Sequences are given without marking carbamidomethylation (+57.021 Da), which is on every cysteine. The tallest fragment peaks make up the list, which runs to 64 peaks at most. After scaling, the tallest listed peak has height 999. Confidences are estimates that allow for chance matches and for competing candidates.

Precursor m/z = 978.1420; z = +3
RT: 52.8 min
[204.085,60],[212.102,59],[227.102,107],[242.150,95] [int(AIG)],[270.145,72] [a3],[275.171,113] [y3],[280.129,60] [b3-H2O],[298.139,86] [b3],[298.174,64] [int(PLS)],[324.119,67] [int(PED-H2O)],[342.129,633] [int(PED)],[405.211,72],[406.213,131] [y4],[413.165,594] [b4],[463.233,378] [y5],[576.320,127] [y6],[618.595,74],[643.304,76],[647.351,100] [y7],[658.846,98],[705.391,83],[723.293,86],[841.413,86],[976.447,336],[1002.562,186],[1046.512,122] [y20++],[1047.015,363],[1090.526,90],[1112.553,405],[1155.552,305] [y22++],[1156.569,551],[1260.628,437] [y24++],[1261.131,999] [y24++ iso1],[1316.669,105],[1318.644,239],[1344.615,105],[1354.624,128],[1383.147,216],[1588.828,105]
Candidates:
1. APEDPLSMSCTRPPSAPNYLTAIGMGAK, 0.90
Monoisotopic mass: 2931.3929 Da
Explained intensity: 55%
Backbone bonds with an ion: 9 of 27
Source protein: Ephrin type-A receptor 2 (Epha2, Q03145)
Residues: 317-344
Observed mass: 2931.404 Da
Order taken from the database: A1-E3, P5-L6, S7-M8, S9-T21, G26-K28

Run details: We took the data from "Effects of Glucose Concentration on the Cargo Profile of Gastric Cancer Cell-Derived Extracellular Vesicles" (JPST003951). Species of origin: Mus musculus. Sample details: strain: GAN-KP gastric cancer cells; material: extracellular vesicles from conditioned medium. Proteins were subjected to digestion with trypsin. Mass spectrometer used: Q Exactive.